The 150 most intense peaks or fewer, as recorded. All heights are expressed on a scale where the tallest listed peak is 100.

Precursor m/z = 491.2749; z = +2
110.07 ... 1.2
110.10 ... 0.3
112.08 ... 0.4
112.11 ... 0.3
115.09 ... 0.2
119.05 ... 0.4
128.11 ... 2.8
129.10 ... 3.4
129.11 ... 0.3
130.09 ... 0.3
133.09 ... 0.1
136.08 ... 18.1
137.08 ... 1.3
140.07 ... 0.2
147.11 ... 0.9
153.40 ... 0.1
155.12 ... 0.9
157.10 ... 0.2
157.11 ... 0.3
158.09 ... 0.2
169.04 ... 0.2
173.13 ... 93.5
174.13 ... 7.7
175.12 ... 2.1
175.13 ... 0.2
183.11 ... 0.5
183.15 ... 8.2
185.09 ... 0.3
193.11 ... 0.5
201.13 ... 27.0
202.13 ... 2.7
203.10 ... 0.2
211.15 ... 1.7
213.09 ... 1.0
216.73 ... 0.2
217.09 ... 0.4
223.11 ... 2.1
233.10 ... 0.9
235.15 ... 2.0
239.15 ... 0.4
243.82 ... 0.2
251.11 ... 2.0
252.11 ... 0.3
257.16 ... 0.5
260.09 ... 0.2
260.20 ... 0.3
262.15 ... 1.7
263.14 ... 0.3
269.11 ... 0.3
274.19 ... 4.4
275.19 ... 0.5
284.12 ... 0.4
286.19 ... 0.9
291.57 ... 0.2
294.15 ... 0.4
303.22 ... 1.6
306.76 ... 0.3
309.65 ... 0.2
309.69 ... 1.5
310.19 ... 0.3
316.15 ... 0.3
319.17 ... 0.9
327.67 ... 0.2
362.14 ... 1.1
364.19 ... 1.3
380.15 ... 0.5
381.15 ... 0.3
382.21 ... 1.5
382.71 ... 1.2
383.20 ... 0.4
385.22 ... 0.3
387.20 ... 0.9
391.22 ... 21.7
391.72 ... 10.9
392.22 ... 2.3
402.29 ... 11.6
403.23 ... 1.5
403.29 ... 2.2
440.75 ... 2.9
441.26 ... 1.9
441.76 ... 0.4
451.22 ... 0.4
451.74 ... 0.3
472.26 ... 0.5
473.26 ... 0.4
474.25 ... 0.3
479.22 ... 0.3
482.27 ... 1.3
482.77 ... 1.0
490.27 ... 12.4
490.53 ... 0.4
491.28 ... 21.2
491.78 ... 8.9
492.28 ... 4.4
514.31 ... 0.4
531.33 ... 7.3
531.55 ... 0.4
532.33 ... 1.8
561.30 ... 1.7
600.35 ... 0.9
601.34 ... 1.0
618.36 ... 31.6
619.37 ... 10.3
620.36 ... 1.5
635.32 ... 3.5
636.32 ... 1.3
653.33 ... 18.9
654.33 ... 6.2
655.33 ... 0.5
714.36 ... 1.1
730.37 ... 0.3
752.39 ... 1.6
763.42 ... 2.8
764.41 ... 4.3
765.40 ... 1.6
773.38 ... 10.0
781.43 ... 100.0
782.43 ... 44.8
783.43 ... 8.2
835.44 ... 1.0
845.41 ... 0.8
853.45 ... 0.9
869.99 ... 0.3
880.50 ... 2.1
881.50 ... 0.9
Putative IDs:
1) TVYSEVRK, probability 99%
Calculated mass: 980.5291 Da
Precursor error: +6.3 ppm
Share of listed intensity explained: 83%
Protein match: Platelet endothelial cell adhesion molecule (PECAM1, P16284)
Residues: 711-718
Organism: Homo sapiens
Labelled peaks: 129.10 = y1-H2O; 130.09 = y1-NH3; 136.08 = immonium Y; 137.08 = immonium Y isotope; 147.11 = y1; 173.13 = a2; 174.13 = a2 isotope; 183.11 = b2-H2O; 201.13 = b2; 202.13 = b2 isotope; 217.09 = SE internal; 223.11 = YS-CO internal; 233.10 = YS-H2O internal; 235.15 = VY-CO internal; 251.11 = YS internal; 252.11 = YS internal isotope; 257.16 = y4-H2O++; 263.14 = VY internal; 286.19 = y2-NH3; 303.22 = y2; 309.69 = y5++; 310.19 = y5++ isotope; 316.15 = SEV internal; 362.14 = YSE-H2O internal; 364.19 = b3; 380.15 = YSE internal; 382.21 = y6-H2O++; 382.71 = y6-NH3++; 391.22 = y6++; 391.72 = y6++ isotope; 392.22 = y6++ 2nd isotope; 402.29 = y3; 403.29 = y3 isotope; 440.75 = y7++; 441.26 = y7++ isotope; 441.76 = y7++ 2nd isotope; 451.22 = b4; 472.26 = SEVR internal; 479.22 = VYSE internal; 482.27 = p-H2O++; 482.77 = p-H2O++ isotope; 491.28 = p++; 491.78 = p++ isotope; 492.28 = p++ 2nd isotope; 514.31 = y4-NH3; 531.33 = y4; 532.33 = y4 isotope; 600.35 = y5-H2O; 601.34 = y5-NH3; 618.36 = y5; 619.37 = y5 isotope; 620.36 = y5 2nd isotope; 763.42 = y6-H2O; 764.41 = y6-NH3; 765.40 = y6-NH3 isotope; 781.43 = y6; 782.43 = y6 isotope; 783.43 = y6 2nd isotope; 835.44 = b7; 880.50 = y7; 881.50 = y7 isotope

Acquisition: Organism: Homo sapiens. Fragmentation technique: HCD.